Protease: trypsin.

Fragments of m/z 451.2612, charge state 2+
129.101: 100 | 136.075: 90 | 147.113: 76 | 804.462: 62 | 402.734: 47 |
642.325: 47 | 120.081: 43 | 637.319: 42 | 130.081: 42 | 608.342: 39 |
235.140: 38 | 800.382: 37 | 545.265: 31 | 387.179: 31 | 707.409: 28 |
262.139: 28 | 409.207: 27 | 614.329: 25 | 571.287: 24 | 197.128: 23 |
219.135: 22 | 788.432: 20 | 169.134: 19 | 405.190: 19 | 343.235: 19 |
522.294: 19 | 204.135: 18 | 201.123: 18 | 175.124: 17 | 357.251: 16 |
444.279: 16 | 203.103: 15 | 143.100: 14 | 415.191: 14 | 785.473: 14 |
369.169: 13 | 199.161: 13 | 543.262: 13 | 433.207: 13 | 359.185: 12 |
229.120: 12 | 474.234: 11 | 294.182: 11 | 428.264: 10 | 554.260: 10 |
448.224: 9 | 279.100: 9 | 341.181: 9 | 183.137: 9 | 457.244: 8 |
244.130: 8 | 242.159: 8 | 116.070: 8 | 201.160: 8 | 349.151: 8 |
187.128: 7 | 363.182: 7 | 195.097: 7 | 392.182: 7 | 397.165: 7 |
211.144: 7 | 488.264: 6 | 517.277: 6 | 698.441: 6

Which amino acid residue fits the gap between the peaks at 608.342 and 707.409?
The gap equals 99.067 and corresponds to valine (V), which has a residue mass of 99.068.

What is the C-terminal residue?
K, lysine.

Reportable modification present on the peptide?
No reportable modification.

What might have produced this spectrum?
PPVYNAIK, almost certain, 99%

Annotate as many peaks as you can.
129.101,y1-H2O
136.075,imm(Y)
147.113,y1
294.182,b3
349.151,int. YNA
402.734,y7²⁺
457.244,b4
474.234,int. PVYN
554.260,b5-NH3
571.287,b5
608.342,y5
614.329,a6
642.325,b6
707.409,y6
804.462,y7

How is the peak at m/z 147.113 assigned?
m/z 147.113: y1, the last residue (K), charge 1+.